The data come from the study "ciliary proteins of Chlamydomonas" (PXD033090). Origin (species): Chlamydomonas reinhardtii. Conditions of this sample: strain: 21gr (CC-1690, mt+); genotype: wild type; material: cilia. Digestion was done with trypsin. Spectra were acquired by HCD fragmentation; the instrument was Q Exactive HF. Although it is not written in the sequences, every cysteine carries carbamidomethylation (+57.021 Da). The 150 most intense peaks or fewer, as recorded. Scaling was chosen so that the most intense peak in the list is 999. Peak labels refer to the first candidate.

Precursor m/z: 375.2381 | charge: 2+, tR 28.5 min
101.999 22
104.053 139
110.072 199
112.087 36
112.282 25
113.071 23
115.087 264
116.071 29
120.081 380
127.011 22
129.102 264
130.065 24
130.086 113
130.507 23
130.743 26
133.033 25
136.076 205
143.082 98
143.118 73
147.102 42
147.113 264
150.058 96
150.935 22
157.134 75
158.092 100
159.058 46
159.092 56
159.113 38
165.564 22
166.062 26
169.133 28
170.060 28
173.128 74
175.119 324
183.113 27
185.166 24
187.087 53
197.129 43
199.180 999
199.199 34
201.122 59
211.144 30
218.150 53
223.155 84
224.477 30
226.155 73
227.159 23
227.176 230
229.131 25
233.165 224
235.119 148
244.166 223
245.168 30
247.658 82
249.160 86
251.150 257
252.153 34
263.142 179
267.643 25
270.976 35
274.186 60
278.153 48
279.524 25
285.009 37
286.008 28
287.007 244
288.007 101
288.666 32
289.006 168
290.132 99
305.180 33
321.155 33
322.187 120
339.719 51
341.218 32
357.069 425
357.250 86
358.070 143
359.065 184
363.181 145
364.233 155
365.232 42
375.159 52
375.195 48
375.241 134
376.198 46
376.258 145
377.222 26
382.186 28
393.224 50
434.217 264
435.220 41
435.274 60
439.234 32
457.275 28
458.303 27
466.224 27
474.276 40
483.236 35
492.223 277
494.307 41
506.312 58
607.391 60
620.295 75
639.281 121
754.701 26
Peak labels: 147.113 y(1), 115.087 a(2), 129.102 y(1)-H2O, 244.166 y(2), 110.072 immonium H, 130.086 y(1)-NH3, 143.082 b(2), 357.250 y(3), 247.658 y(4)++, 226.155 y(2)-H2O, 607.391 y(5), 506.312 b(5), 339.719 y(6)++, 393.224 b(4), 365.232 a(4), 494.307 y(4), 245.168 y(2) iso1, 227.159 y(2)-H2O iso1
Rank 1: AALHLPK, highly likely
Elemental formula: C35H60N10O8
Share of listed intensity explained: 19%
Cleavages seen: 6 of 6
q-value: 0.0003
From protein: Adenosylhomocysteinase (CHLRE_03g204250v5, A8IXE0)
Termini: one end was not made by the enzyme
Order not shown by the fragments: none